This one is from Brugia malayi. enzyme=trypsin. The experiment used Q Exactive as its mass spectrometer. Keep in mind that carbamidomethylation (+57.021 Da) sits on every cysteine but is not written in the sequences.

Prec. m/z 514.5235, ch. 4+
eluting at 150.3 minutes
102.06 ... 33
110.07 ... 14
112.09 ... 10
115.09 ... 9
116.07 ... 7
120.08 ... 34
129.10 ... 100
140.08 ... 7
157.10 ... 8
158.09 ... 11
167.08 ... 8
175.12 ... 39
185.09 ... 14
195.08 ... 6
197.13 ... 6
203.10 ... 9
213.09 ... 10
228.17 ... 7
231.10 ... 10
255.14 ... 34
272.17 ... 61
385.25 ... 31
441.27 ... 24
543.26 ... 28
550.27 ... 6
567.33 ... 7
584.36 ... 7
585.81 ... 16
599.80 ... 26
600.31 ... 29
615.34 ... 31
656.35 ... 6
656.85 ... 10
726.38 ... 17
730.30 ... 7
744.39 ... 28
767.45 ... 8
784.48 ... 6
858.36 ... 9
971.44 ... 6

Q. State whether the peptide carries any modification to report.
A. Negative.

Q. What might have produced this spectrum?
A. VKEDVDRDQLIETEIPR (confident, 98%)

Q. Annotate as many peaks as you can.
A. 175.12 (y1), 272.17 (y2), 385.25 (y3), 615.34 (y5), 744.39 (y6), 228.17 (b2), 543.26 (b9(2+)), 599.80 (b10(2+)), 656.35 (b11(2+)), 158.09 (y1-NH3), 255.14 (y2-NH3), 726.38 (y6-H2O), 203.10 (internal ET-CO), 213.09 (internal ET-H2O), 231.10 (internal ET), 102.06 (imm. E), 112.09 (imm. R-NH3), 600.31 (b10(2+) isotope)

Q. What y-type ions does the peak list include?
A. y1, y2, y3, y5 and y6.

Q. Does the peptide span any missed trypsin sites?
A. 2, C-terminal to K2 and R7.

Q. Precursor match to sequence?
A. The theoretical m/z is 514.5234, which gives an error of +0.2 ppm.